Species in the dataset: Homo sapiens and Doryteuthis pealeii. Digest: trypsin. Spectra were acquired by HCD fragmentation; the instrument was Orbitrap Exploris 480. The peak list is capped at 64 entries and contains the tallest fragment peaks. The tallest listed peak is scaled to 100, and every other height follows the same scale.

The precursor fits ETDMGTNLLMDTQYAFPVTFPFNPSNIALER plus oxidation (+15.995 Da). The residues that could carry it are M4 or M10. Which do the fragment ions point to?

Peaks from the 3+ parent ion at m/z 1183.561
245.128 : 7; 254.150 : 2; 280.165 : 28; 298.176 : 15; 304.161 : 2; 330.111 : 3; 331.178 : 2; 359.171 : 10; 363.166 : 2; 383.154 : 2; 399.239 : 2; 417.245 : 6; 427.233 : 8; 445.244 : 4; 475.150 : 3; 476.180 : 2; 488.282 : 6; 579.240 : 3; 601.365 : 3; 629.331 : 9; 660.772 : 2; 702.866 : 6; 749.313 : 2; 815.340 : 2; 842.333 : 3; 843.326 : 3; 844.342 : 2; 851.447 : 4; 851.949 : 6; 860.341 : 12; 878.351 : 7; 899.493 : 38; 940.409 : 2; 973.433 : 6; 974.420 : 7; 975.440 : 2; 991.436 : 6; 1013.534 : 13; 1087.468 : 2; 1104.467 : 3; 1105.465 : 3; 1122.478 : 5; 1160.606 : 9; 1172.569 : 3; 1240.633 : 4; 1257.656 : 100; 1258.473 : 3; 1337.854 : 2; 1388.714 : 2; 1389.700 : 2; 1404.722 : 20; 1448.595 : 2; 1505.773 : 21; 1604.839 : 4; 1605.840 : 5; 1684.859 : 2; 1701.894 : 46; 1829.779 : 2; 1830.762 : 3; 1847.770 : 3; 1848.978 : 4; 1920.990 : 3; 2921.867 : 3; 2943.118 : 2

ETDM[+15.9949]GTNLLMDTQYAFPVTFPFNPSNIALER, modified at M4. The evidence from b8 at 878.351 and b9 at 991.436 fits M4 and not M10.

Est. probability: 0.99
Matched peaks: {"FP internal": 245.128, "PVT-H2O internal": 280.165, "PVT internal": 298.176, "y2": 304.161, "PFN internal": 359.171, "QYA internal": 363.166, "y3-H2O": 399.239, "y3": 417.245, "FPVT internal": 445.244, "b4-H2O": 475.150, "MDTQ internal": 476.180, "y4": 488.282, "y5": 601.365, "y11++": 629.331, "y12++": 702.866, "y15++": 851.447, "y15++ isotope": 851.949, "b8-H2O": 860.341, "b8": 878.351, "y8": 899.493, "b9-H2O": 973.433, "b9-NH3": 974.420, "b9": 991.436, "y9": 1013.534, "b10-H2O": 1104.467, "b10-H2O isotope": 1105.465, "b10": 1122.478, "y10": 1160.606, "y11-NH3": 1240.633, "y11": 1257.656, "y12": 1404.722, "b13-H2O": 1448.595, "y13": 1505.773, "y14": 1604.839, "y14 isotope": 1605.840, "y15-NH3": 1684.859, "y15": 1701.894, "b16-H2O": 1829.779, "b16-NH3": 1830.762, "b16": 1847.770}